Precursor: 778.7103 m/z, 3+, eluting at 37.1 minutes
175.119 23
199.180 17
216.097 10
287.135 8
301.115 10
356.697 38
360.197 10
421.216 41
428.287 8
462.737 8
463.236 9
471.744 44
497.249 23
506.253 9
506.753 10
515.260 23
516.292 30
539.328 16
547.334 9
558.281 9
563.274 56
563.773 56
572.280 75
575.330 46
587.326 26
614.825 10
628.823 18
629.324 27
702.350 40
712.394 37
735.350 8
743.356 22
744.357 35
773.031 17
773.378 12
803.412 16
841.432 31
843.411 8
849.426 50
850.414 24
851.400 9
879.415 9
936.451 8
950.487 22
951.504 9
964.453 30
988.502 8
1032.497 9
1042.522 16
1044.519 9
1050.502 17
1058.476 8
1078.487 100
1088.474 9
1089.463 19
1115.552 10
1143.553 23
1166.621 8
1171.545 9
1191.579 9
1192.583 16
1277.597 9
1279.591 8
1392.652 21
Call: RLTGFHETSNINDFS(fo)AGVANR
How sure: strong
Alternatives: none found
Elemental formula: C99H152N32O34; Intensity explained: 69%; Cleavages seen: 14 of 20; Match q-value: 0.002; From protein: Glutamine synthetase (GLUL, P15104); Taxon: Homo sapiens; Neutral mass: 2333.109 Da
Fragment annotation:
1078.49	y10
572.28	b10++
563.77	b10-NH3++
563.27	b10-H2O++
849.43	y8
575.33	b5
471.74	b8++
421.22	b7++
702.35	y7
356.70	b6++
712.39	b6
841.43	b7
964.45	y9
516.29	y5
629.32	b11++ 13C
587.33	y6
515.26	b9++
175.12	y1
1143.55	b10
743.36	b13++
1392.65	y13
628.82	b11++
773.03	precursor-NH3+++
360.20	y3
506.75	b9-NH3++
506.25	b9-H2O++
463.24	b8-NH3++
1191.58	y11
547.33	a5
462.74	b8-H2O++

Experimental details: Organism of origin: Homo sapiens. Sample details: material: brain tissue, Brodmann area 39; extract: sarkosyl-insoluble fraction; clinical group: progressive supranuclear palsy. Proteolysis was carried out with trypsin. Acquisition details: instrument Q Exactive HF, fragmentation HCD.